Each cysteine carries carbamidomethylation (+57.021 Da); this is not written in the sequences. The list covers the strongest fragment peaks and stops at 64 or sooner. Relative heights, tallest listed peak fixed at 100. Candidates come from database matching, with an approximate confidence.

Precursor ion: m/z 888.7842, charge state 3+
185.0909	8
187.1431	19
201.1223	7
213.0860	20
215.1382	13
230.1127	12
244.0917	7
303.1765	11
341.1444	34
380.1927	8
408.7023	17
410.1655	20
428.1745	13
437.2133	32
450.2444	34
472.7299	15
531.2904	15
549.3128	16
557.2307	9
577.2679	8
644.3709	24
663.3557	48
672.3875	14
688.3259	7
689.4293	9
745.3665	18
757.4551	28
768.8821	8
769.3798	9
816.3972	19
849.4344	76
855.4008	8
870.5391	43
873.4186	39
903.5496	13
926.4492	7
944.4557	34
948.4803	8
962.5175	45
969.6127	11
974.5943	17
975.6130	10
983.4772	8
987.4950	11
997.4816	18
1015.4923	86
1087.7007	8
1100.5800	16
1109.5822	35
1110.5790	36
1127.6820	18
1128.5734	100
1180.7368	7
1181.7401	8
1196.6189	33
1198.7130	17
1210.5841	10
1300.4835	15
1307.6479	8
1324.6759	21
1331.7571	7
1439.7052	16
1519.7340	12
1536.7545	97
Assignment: PGPGGGPGPAAGAALPDQSFLWNVFQR - confident, 99%
Monoisotopic mass: 2663.3245 Da | Precursor mass error: +2.4 ppm | Bonds covered: 17 of 26 | Protein match: Programmed cell death protein 6 (Pdcd6, P12815) | Species: Mus musculus | Precursor neutral mass: 2663.331 Da | Order not shown by the fragments: P1-G8, P9-A10, Q26-R27
Peaks accounted for:
y2: 303.1765
y3: 450.2444
y4: 549.3128
y5: 663.3557
y6: 849.4344
y7: 962.5175
y8: 1109.5822
y9: 1196.6189
y10: 1324.6759
y11: 1439.7052
y12: 1536.7545
y12++: 768.8821
b8: 577.2679
b10: 745.3665
b11: 816.3972
b12: 873.4186
b13: 944.4557
b14: 1015.4923
b15: 1128.5734
y10-NH3: 1307.6479
y12-NH3: 1519.7340
y18-NH3++: 987.4950
b12-H2O: 855.4008
b13-H2O: 926.4492
b14-H2O: 997.4816
a15: 1100.5800
PD-CO internal: 185.0909
PD internal: 213.0860
DQ internal: 244.0917
PDQ internal: 341.1444
PDQS internal: 428.1745
PDQSFL internal: 688.3259
y12++ iso1: 769.3798
y8 iso1: 1110.5790

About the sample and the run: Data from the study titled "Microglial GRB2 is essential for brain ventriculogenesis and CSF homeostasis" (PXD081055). The material is from Mus musculus. Experimental condition: material: whole brain; genotype: wild type (Grb2 fl/fl control). Enzymatic digestion was performed using trypsin. For these measurements the instrument was Q Exactive Plus and fragmentation was done by HCD.